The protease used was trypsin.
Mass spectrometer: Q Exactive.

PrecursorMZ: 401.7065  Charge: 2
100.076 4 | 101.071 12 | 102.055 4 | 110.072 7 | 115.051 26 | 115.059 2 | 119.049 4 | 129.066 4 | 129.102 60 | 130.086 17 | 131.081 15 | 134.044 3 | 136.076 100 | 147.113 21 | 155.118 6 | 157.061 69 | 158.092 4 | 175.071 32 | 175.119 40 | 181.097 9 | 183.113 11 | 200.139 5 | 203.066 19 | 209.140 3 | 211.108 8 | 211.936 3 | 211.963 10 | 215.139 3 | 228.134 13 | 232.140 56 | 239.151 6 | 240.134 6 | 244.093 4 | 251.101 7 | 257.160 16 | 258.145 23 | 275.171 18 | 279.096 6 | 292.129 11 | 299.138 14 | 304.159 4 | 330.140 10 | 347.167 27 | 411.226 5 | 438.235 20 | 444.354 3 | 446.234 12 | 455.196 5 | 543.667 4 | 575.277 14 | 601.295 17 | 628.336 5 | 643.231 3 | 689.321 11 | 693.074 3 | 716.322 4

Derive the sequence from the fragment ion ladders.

The neutral mass calculated from the precursor m/z 401.7065 and charge 2+ is 801.398 Da.

y series, C-terminal residue first, counted from water plus a proton (19.018):
y1 175.119: +156.101 = R
y2 232.140: +57.021 = G
y3 347.167: +115.027 = a gap consistent with D
y4 446.234: +99.067 = V
y5 575.277: +129.043 = E
y6 689.321: +114.044 = N
Last y -> MH+ (whole peptide): 113.08 = L/I

Partial sequence: LNEV(115.027 Da)GR. Read L as L or I.

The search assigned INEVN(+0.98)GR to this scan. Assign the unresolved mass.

115.027: N(+0.98), 115.027 by calculation
Total: 801.398 Da calculated, 801.398 Da from the precursor.

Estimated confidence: 0.99
Peaks accounted for: imm(E) 102.055; y1-NH3 158.092; y1 175.119; a2 200.139; b2-NH3 211.108; b2 228.134; y2 232.140; y3-NH3 330.140; y3 347.167; b4-H2O 438.235; y4 446.234; y5 575.277; y6 689.321